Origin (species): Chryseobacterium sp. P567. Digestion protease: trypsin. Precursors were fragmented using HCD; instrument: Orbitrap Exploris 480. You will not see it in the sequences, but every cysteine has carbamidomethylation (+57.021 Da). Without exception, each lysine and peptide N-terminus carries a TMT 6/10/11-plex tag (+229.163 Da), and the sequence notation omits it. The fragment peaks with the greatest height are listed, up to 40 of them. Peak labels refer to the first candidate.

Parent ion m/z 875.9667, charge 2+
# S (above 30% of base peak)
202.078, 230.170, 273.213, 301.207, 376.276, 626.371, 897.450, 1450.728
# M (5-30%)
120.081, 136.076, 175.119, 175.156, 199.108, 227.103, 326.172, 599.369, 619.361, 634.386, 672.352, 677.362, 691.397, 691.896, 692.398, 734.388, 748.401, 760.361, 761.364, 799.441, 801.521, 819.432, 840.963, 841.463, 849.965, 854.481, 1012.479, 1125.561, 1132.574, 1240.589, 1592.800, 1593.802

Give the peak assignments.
[(136.076, "immonium Y"), (230.170, "whole tag"), (273.213, "a1"), (301.207, "b1"), (326.172, "internal-PLD"), (376.276, "y1"), (619.361, "y3"), (626.371, "b4"), (734.388, "y4"), (854.481, "b6"), (897.450, "y5"), (1012.479, "y6"), (1125.561, "y7"), (1132.574, "b8"), (1240.589, "y8"), (1450.728, "y10")]

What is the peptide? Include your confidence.
APLDIDYDNEK
Match confidence: 0.99

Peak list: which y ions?
y1, y3, y4, y5, y6, y7, y8 and y10.

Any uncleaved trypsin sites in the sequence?
None.

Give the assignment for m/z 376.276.
The ion y1 gives the peak at m/z 376.276; it corresponds to the last residue (K), charge 1+.